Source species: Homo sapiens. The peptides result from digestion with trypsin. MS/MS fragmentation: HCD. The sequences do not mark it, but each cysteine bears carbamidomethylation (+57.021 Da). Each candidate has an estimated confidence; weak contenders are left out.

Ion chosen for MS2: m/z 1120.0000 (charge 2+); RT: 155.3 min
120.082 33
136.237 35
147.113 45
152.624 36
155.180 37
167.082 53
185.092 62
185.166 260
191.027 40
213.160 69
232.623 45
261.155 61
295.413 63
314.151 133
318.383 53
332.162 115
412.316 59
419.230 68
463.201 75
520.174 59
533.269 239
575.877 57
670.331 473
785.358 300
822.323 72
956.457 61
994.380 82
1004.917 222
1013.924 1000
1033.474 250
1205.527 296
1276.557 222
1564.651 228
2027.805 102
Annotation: y_1 = 147.11; y_3 = 261.16; y_5 = 419.23; y_6 = 533.27; y_7 = 670.33; y_8 = 785.36; y_10 = 1033.47; y_12 = 1205.53; y_13 = 1276.56; y_15 = 1564.65; y_19^2 = 1013.92; b_2 = 213.16; y_19-H2O^2 = 1004.92; a_2 = 185.17; int(PS-H2O) = 167.08; int(PS) = 185.09; int(PSF-H2O) = 314.15; int(PSF) = 332.16; int(PSFM) = 463.20; imm(F) = 120.08
Putative peptide: VIPSFMCQAGDFTN(deam)HNGTGGK (fairly high)
Mods: deamidation on N14
Theoretical neutral mass: 2237.9834 Da
Matched intensity: 84%
Bond coverage: 11 of 20
Species: Homo sapiens
Neutral mass: 2237.985 Da
Residues whose order the peaks leave open: V1-I2, P3-M6, C7-Q8, G10-D11, F12-T13, G17-T18